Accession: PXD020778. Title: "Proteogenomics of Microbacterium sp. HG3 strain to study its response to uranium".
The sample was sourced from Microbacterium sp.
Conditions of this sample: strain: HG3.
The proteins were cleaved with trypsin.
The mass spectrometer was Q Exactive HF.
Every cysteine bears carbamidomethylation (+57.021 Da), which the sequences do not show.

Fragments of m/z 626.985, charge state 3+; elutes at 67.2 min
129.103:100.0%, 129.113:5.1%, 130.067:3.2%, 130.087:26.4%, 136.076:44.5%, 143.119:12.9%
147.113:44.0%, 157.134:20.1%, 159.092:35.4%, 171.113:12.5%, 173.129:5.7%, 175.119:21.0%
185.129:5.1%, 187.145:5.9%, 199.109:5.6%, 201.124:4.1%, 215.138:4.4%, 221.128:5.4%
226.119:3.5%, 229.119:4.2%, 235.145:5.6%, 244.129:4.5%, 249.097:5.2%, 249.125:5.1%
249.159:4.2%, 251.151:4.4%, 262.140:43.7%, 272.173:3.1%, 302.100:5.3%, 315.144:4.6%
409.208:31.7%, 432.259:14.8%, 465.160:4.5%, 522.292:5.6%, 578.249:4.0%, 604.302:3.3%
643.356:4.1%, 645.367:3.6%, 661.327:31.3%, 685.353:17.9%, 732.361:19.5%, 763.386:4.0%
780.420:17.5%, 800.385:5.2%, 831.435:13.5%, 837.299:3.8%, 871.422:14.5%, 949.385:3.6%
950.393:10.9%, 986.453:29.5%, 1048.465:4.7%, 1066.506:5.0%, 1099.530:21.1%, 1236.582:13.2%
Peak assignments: 129.103 [y1-H2O] | 130.087 [y1-NH3] | 136.076 [immonium Y] | 147.113 [y1] | 159.092 [immonium W] | 173.129 [internal SL-CO] | 199.109 [b2-NH3] | 201.124 [internal SL] | 229.119 [internal LD] | 244.129 [y2-H2O] | 251.151 [internal HL] | 262.140 [y2] | 302.100 [internal DAD] | 315.144 [internal WQ] | 409.208 [y3] | 465.160 [internal DADY] | 522.292 [y4] | 643.356 [b5] | 685.353 [y5] | 763.386 [b6-NH3] | 780.420 [b6] | 800.385 [y6] | 871.422 [y7] | 986.453 [y8] | 1099.530 [y9] | 1236.582 [y10]
Assignment: KSLWQHLDADYIFDK
Reliability: 99%
Modifications: none; Formula: C88H127N21O25; Intensity explained: 68%; Observed mass: 1877.933 Da; Residues whose order the peaks leave open: K1-Q5